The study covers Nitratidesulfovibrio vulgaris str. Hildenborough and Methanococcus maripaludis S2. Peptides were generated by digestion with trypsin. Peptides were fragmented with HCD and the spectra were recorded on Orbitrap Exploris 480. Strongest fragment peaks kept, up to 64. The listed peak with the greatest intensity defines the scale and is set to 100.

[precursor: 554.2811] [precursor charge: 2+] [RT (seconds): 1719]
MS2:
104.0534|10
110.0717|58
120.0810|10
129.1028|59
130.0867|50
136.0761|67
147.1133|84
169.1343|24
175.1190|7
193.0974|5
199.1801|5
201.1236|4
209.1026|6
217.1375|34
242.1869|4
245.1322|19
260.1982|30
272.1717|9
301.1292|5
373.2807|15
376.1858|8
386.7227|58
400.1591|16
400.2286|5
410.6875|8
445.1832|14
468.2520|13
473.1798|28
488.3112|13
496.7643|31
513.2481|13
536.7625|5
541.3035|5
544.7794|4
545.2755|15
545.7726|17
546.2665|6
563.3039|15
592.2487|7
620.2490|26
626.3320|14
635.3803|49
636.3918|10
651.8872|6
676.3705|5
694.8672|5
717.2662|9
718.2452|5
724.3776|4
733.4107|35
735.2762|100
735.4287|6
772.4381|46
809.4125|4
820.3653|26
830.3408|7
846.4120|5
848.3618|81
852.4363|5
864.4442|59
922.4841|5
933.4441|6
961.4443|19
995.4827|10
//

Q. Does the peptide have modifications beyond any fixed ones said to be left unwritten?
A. No.

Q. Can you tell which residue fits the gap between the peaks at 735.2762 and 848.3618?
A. It works out to 113.0856, which fits leucine or isoleucine (L/I) (residue mass 113.0841).

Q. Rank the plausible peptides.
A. DGYHFDILK
How sure: near certain, 99%

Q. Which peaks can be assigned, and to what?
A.
mz,ion
110.07,immonium H
120.08,immonium F
129.10,y1-18
130.09,y1-17
136.08,immonium Y
147.11,y1
242.19,y2-18
260.20,y2
301.13,YH internal
373.28,y3
376.19,FDI internal
386.72,y6^2+
445.18,a4
468.25,y7^2+
473.18,b4
488.31,y4
496.76,y8^2+
513.25,HFDI internal
545.28,parent-18^2+
545.77,parent-18^2+ M+1
620.25,b5
635.38,y5
717.27,b6-18
735.28,b6
772.44,y6
820.37,a7
848.36,b7
933.44,a8
961.44,b8

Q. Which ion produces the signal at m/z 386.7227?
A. The ion y6^2+ accounts for m/z 386.7227: the last 6 residues (HFDILK), charge 2+.